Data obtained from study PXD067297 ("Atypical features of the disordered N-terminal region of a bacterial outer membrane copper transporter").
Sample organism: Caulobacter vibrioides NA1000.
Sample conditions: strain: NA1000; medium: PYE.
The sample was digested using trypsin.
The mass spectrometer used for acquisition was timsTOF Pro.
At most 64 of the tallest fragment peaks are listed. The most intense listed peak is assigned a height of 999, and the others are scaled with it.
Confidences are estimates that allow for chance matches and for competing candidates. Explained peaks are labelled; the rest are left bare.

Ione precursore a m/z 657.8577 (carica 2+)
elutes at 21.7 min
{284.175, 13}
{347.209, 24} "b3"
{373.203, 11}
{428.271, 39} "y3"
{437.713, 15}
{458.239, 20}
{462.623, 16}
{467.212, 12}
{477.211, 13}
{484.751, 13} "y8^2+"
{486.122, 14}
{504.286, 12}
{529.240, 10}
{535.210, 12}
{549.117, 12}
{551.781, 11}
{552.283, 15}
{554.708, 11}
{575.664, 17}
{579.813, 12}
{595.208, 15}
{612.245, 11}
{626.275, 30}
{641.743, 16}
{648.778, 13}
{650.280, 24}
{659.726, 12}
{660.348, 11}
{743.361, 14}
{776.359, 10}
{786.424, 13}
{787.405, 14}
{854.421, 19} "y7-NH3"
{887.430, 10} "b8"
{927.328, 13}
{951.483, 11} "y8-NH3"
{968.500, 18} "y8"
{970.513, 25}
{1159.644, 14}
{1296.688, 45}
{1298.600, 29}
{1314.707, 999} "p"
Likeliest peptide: KAFPAWADRPR
Assignment confidence: about even, 60%
Measured neutral mass: 1313.701 Da